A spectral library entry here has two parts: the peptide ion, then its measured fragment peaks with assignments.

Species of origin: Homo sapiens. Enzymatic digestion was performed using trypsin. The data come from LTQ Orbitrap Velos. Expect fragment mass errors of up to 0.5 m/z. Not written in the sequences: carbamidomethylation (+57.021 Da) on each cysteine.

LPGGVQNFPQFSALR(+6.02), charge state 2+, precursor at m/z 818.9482
<pre>
	283.1 5
	311.1 4
	365.2 2 (y3)
	396.2 4 (a5)
	424.2 5 (b5)
	439.2 7
	452.2 7 (y4)
	516.3 4
	536.2 5
	552.3 5 (b6)
	553.3 3
	558.3 3
	573.3 3
	586.2 3
	598.4 4
	599.3 8 (y5)
	646.5 6
	649.3 5 (b7-NH3)
	655.3 3
	666.3 6 (b7)
	683.3 5
	700.3 4
	727.4 5 (y6)
	737.7 6
	738.3 14
	753.7 9
	762.5 100 (y14^2)
	779.0 28
	792.3 12
	796.4 18
	797.4 17
	801.5 19
	806.7 21
	824.4 24 (y7)
	825.4 11 (y7 isotope)
	932.6 6
	961.1 12
	964.7 17
	965.5 6
	971.4 25 (y8)
	972.4 10 (y8 isotope)
	983.7 60
	984.5 18
	1018.9 11
	1019.6 12
	1037.8 7
	1038.5 12 (b10)
	1085.5 26 (y9)
	1086.5 11 (y9 isotope)
	1112.5 3
	1145.4 4
	1185.5 2 (b11)
	1196.5 5 (y10-NH3)
	1197.5 3 (y10-NH3 isotope)
	1211.5 3
	1213.5 25 (y10)
	1214.5 12 (y10 isotope)
	1291.6 3
	1292.6 3
	1312.6 3 (y11)
	1369.6 4 (y12)
	1426.6 11 (y13)
	1427.6 7 (y13 isotope)
	1456.7 2 (b14)
</pre>
Estimated probability: 99%

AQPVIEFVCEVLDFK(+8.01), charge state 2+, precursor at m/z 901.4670
<pre>
	417.2 2 (y3)
	530.3 3 (y4)
	559.3 3
	568.3 2
	638.3 3 (b6)
	654.4 8
	655.4 3
	671.4 3
	672.4 100
	673.4 24
	685.4 3
	727.0 23
	727.9 7
	755.6 4
	783.6 6
	785.4 4 (b7)
	787.4 4
	800.7 20
	801.7 65 (y13^2)
	865.5 9
	873.5 8
	880.2 14
	882.5 24
	883.4 46
	884.4 19
	889.4 8
	891.6 15
	958.5 4
	959.5 3
	960.3 3
	998.5 4
	1013.4 4
	1014.4 4
	1017.4 4 (y8)
	1025.8 3
	1035.6 3
	1057.6 3
	1058.5 3
	1073.3 3
	1081.7 3
	1133.6 8
	1161.7 2
	1162.6 3
	1164.5 5 (y9)
	1173.5 3 (b10)
	1176.6 3
	1225.8 2
	1226.7 3
	1257.5 2
	1272.4 4 (b11)
	1291.6 3
	1293.5 7 (y10)
	1301.6 3
	1385.5 6 (b12)
	1386.6 3 (b12 isotope)
	1387.6 4
	1388.5 2
	1406.5 4 (y11)
	1452.4 3
	1453.6 4
	1500.6 2 (b13)
	1600.7 4
	1601.8 4
	1602.6 9 (y13)
</pre>
Estimated probability: 99%

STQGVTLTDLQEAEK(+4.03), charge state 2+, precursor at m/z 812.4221
<pre>
	351.1 5 (y3)
	374.1 4 (b4)
	420.1 3
	437.1 8
	438.1 5
	445.2 6 (a5)
	455.1 9 (b5-H2O)
	462.2 3 (y4-H2O)
	473.2 17 (b5)
	480.2 9 (y4)
	521.2 3
	538.2 5
	539.2 3
	556.2 4 (b6-H2O)
	574.3 6 (b6)
	608.2 10 (y5)
	633.3 4
	634.2 3
	651.3 11
	652.3 4
	669.3 14 (b7-H2O)
	670.2 3
	687.2 11 (b7)
	709.4 13 (y13-H2O^2)
	718.4 40 (y13^2)
	721.3 11 (y6)
	722.3 3 (y6 isotope)
	752.3 5
	770.3 9 (b8-H2O)
	788.3 10 (b8)
	794.5 31
	795.3 7
	803.1 13 (precursor-H2O^2)
	803.8 5
	836.3 30 (y7)
	837.3 10 (y7 isotope)
	885.2 2 (b9-H2O)
	903.3 5 (b9)
	936.3 6
	937.3 66 (y8)
	938.4 24 (y8 isotope)
	998.4 4 (b10-H2O)
	1016.4 5 (b10)
	1032.4 2 (y9-H2O)
	1049.5 3
	1050.4 31 (y9)
	1051.4 12 (y9 isotope)
	1126.4 3 (b11-H2O)
	1133.4 8 (y10-H2O)
	1134.4 5
	1144.4 7 (b11)
	1145.4 3 (b11 isotope)
	1150.4 9
	1151.4 100 (y10)
	1152.4 41 (y10 isotope)
	1250.5 7 (y11)
	1251.5 3 (y11 isotope)
	1273.5 5 (b12)
	1307.5 16 (y12)
	1308.5 8 (y12 isotope)
	1344.4 4 (b13)
	1455.5 3 (b14-H2O)
	1473.5 6 (b14)
	1474.5 4 (b14 isotope)
</pre>
Estimated probability: 99%

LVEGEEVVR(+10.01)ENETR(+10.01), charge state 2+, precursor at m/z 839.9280
<pre>
	268.1 4 (y2-H2O)
	286.1 35 (y2)
	511.6 18 (y8^2 or b9^2)
	512.3 8
	523.2 5
	529.2 20 (y4)
	530.2 4 (y4 isotope)
	541.3 4
	567.5 4
	576.3 40 (y9^2)
	639.3 5 (b6-H2O)
	640.4 10
	657.3 6 (b6)
	658.3 17 (y5)
	659.3 5 (y5 isotope)
	660.5 8
	669.2 100 (y11^2)
	669.8 43
	711.4 4
	724.6 6
	725.4 7
	733.7 7
	734.4 5
	761.4 7
	786.9 15
	806.4 21 (y6-H2O)
	817.6 22
	821.5 26
	822.5 62
	823.4 14
	830.7 36 (precursor-H2O^2)
	831.5 47
	904.5 3
	905.4 20 (y7-H2O)
	906.4 6
	1004.5 11 (b9-NH3 or y8-H2O)
	1021.5 9 (b9)
	1022.5 8 (y8)
	1052.4 11
	1053.5 4
	1088.6 3
	1122.6 5 (a10)
	1123.6 4
	1133.5 9 (b10-NH3 or y9-H2O)
	1134.5 4
	1150.5 17 (b10)
	1151.5 12 (y9)
	1264.6 5 (b11)
	1265.5 6
	1319.5 9 (y11-H2O)
	1320.6 4
	1365.6 8 (a12)
	1366.6 7
	1392.6 5
	1393.6 70 (b12)
	1394.6 61 (b12 isotope)
	1395.5 6
	1448.6 9 (y12-H2O)
	1449.6 6
	1450.6 5
	1494.6 10 (b13)
	1495.7 9 (b13 isotope)
	1512.6 5
	1513.6 4
</pre>
Estimated probability: 99%

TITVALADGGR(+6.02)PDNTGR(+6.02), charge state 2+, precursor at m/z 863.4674
<pre>
	298.1 3 (b3-H2O)
	339.2 3 (y3)
	369.2 3
	397.1 6 (b4-H2O)
	436.1 8 (y4-NH3)
	450.2 8
	453.2 56 (y4)
	454.2 6 (y4 isotope)
	468.2 10 (b5-H2O)
	471.2 100 (y9^2)
	489.2 8
	508.3 7
	520.2 5
	521.2 5
	538.2 6
	578.3 5
	581.3 8 (b6-H2O)
	603.2 5
	604.3 5
	620.4 7
	634.3 6
	636.2 6
	665.3 30 (y6)
	666.3 6 (y6 isotope)
	692.4 9
	703.5 10
	712.3 17
	716.3 7
	749.3 6
	756.1 10 (y15^2)
	779.3 9
	785.3 10 (b8)
	810.5 14
	828.2 18
	841.6 57
	844.4 28
	845.4 74
	846.3 64
	853.7 17
	854.5 41 (precursor-H2O^2)
	923.3 13 (y9-H2O)
	924.3 14 (y9-NH3)
	925.4 3 (y9-NH3 isotope)
	940.4 7
	941.4 68 (y9)
	942.4 17 (y9 isotope)
	995.4 5
	1039.4 10 (y10-NH3)
	1040.4 4 (y10-NH3 isotope)
	1056.4 3 (y10)
	1061.5 16 (b11)
	1062.5 8 (b11 isotope)
	1066.4 5
	1110.4 13 (y11-NH3)
	1111.4 4 (y11-NH3 isotope)
	1179.4 4
	1223.5 8 (y12-NH3)
	1229.5 3
	1272.5 6
	1273.5 69 (b13)
	1274.5 35 (b13 isotope)
	1294.5 7
	1295.5 3
	1545.6 3 (b16)
</pre>
Estimated probability: 99%